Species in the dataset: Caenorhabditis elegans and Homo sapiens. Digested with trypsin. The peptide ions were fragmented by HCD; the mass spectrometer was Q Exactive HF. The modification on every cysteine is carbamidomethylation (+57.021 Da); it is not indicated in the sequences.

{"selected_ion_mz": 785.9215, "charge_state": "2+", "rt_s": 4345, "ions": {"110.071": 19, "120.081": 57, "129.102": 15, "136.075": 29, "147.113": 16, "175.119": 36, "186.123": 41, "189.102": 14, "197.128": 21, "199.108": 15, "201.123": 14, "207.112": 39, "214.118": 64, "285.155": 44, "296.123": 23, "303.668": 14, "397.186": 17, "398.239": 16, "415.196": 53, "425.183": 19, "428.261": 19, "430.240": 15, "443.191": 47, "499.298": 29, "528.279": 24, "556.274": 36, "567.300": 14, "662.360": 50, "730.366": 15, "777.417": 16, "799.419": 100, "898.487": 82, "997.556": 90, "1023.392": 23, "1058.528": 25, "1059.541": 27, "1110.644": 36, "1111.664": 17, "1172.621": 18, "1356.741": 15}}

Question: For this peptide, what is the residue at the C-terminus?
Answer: Arginine (R).

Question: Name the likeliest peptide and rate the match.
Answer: EPSFIVVHYAGPVR - 99%

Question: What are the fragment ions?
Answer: 110.071 = immonium H, 120.081 = immonium F, 136.075 = immonium Y, 175.119 = y(1), 197.128 = PV internal, 199.108 = a(2), 296.123 = b(3)-18, 428.261 = y(4), 443.191 = b(4)-18, 499.298 = y(5), 556.274 = b(5)-18, 662.360 = y(6), 799.419 = y(7), 898.487 = y(8), 997.556 = y(9), 1110.644 = y(10)

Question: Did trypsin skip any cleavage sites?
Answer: There are none.

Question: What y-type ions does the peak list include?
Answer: y1, y4, y5, y6, y7, y8, y9 and y10.

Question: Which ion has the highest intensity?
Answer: For m/z 799.419, the assignment is y(7): the last 7 residues (HYAGPVR), charge 1+.